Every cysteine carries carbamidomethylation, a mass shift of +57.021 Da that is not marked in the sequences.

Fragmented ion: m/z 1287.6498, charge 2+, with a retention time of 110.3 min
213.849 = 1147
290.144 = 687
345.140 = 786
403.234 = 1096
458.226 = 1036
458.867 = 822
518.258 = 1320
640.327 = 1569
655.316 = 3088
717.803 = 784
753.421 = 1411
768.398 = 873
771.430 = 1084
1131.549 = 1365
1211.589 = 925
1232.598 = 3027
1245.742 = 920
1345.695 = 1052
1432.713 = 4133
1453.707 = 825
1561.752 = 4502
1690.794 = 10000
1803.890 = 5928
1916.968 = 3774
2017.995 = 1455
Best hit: VTQ(deam)NLTLIEESLTSEFIHDIDR, probability 0.55 or VTQN(deam)LTLIEESLTSEFIHDIDR, probability 0.45
Protein match: Pigment epithelium-derived factor (SERPINF1, P36955); Organism: Homo sapiens
Fragment matches (top candidate): 1690.79: y14 | 1803.89: y15 | 1561.75: y13 | 1432.71: y12 | 1916.97: y16 | 655.32: y5 | 1232.60: y10 | 640.33: b6-H2O | 2018.00: y17 | 753.42: b7-H2O | 1131.55: y9 | 518.26: y4 | 403.23: y3 | 771.43: b7 | 1345.70: y11 | 458.23: TQ(deam)NL internal | 768.40: y6 | 345.14: TQ(deam)N internal | 290.14: y2

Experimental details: The sample comes from Homo sapiens. The protein sample was treated with trypsin for digestion. Dissociation method: HCD.